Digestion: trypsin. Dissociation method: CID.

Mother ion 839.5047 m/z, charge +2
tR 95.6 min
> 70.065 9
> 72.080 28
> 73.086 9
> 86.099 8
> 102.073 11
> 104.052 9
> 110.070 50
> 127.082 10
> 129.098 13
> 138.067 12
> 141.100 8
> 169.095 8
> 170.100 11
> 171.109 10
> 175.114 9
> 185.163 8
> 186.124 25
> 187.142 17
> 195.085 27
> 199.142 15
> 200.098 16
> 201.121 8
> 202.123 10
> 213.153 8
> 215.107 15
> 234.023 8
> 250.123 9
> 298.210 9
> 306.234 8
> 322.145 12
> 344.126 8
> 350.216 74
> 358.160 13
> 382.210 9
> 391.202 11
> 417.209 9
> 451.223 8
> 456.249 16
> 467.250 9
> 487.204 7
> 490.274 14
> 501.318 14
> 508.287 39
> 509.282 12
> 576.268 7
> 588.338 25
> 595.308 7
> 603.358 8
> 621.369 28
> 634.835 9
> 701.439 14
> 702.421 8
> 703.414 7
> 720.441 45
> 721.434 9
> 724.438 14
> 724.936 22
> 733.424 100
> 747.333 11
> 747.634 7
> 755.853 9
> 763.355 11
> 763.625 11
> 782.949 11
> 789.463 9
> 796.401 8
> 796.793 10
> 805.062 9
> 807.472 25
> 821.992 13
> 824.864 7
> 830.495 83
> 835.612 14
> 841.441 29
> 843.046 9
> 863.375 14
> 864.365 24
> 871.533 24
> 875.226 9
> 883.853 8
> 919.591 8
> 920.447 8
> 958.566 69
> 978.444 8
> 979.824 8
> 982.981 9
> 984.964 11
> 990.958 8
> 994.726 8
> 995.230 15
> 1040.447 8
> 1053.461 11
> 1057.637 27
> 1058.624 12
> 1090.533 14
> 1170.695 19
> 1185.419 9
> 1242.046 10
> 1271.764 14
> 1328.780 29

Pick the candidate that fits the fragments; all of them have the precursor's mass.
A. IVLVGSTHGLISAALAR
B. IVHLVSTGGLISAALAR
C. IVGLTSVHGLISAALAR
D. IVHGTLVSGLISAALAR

IVHGTLVSGLISAALAR (D). A count of matched b and y ions gives 7 for A, 9 for B, 7 for C and 15 for D.

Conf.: 0.99
Fragment assignments:
501.32  y5
588.34  y6
701.44  y7
871.53  y9
958.57  y10
1057.64  y11
1271.76  y13
1328.78  y14
733.42  y15(2+)
782.95  y16(2+)
350.22  b3
508.29  b5
621.37  b6
720.44  b7
807.47  b8
490.27  b5-H2O
603.36  b6-H2O
702.42  b7-H2O
789.46  b8-H2O
185.16  a2
830.50  precursor-H2O(2+)
195.09  int HG
201.12  int IS
72.08  imm. V
86.10  imm. L/I
110.07  imm. H